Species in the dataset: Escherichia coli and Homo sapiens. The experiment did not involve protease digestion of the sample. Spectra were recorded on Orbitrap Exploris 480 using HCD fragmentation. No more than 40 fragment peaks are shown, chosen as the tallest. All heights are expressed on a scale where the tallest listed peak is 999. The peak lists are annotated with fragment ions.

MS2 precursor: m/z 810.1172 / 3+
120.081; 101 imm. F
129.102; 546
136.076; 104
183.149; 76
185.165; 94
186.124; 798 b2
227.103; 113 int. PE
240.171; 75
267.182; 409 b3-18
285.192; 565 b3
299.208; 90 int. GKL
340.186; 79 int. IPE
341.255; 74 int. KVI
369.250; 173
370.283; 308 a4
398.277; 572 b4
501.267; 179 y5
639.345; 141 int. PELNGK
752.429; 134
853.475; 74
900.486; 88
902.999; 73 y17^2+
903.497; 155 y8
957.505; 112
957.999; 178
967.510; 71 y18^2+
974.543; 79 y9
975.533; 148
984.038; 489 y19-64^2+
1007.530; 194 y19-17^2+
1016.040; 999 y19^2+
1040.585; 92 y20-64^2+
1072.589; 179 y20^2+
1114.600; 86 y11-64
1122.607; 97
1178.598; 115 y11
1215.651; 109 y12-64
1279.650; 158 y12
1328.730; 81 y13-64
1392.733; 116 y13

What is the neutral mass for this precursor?
(m/z − 1.00728) × 3 = 2427.330 Da.

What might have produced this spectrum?
GKVIPELNGKLTGM[Oxidation]AFRVPTANV 99%

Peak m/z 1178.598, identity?
The m/z 1178.598 peak is y11, meaning the last 11 residues (GMAFRVPTANV), charge 1+.

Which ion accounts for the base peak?
For m/z 1016.040, the assignment is y19^2+: the last 19 residues (PELNGKLTGMAFRVPTANV), charge 2+.

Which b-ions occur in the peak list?
b2, b3 and b4.